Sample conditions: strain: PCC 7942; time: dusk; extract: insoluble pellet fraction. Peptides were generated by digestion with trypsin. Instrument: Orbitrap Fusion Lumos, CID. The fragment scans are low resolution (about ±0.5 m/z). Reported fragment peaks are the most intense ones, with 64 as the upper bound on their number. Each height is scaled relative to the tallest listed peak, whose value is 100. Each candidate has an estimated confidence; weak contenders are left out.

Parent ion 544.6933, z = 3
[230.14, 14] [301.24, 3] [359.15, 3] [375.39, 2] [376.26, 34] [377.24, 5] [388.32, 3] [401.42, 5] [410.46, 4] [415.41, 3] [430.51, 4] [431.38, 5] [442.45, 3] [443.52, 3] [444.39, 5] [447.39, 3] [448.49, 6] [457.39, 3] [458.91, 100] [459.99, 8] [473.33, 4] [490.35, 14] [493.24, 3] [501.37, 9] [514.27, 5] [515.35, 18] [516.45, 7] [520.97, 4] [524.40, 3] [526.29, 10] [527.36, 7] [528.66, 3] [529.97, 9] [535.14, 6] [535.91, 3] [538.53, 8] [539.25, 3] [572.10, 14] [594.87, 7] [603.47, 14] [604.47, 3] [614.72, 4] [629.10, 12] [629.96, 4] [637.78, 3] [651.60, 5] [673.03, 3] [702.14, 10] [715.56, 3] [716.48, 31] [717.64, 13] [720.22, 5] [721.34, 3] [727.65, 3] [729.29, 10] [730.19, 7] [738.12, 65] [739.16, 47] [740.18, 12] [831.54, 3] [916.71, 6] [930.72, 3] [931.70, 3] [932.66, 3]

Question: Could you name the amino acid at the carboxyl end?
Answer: It is lysine (K).

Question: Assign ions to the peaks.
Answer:
376.26: y1 +K[TMT6plex]
490.35: y2 +N
603.47: y3 +I
716.48: y4 +I
831.54: y5 +D
594.87: y6++ +K[TMT6plex]
651.60: y7++ +L
444.39: b2 +[TMT6plex]-TL
916.71: b4 +K[TMT6plex]D
458.91: b4++
515.35: b5++ +I
572.10: b6++ +I
629.10: b7++ +N
377.24: y1 iso1
604.47: y3 iso1
717.64: y4 iso1

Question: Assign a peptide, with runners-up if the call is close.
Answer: [TMT6plex]-TLK[TMT6plex]DIINK[TMT6plex] (confidence 0.99)

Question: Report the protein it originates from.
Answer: Isoleucine--tRNA ligase (ileS, Q5N1G1, Synechococcus sp.), residues 75 to 82.

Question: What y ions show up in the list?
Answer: y1, y2, y3, y4, y5, y6 and y7.

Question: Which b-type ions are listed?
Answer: b2, b4, b5, b6 and b7.